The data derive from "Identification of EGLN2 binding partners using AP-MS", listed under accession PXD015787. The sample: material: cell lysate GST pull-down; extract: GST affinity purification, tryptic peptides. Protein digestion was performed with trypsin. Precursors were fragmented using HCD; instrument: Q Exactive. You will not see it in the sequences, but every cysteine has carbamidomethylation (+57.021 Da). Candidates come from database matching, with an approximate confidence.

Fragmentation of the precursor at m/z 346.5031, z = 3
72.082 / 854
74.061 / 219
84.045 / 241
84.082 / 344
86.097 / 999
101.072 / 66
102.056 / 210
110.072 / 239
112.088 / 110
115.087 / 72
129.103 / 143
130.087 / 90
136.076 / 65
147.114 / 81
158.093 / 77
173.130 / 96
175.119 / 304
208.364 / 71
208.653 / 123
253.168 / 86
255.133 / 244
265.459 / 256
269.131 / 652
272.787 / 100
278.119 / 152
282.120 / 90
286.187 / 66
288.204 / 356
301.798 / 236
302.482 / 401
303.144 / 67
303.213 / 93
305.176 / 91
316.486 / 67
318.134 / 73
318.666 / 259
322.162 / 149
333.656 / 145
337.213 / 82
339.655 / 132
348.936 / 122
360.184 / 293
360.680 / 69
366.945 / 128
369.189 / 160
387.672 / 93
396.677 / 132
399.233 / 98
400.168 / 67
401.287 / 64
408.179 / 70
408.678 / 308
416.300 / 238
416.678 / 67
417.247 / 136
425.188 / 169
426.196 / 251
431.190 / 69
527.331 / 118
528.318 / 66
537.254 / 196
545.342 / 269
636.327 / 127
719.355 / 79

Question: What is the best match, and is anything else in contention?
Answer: TEM[+15.9949]DEIRK
Confidence in the match: fairly high
Lower-ranked matches: nothing close

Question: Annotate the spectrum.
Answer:
86.097: immonium L/I
84.082: immonium K-17
545.342: y4
84.045: immonium E-18
416.300: y3
74.061: y1^2
102.056: immonium E
129.103: y1-18
208.653: y3^2
527.331: y4-18
112.088: immonium R-17
303.213: y2
130.087: y1-17
147.114: y1
528.318: y4-17
286.187: y2-17

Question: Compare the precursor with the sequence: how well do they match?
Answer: Computed m/z 346.5026, giving +1.5 ppm error.

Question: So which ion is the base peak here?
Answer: That's immonium L/I at m/z 86.097, in other words the immonium ion of leucine or isoleucine.

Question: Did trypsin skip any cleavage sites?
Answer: Yes, 1; the enzyme did not cut after R7.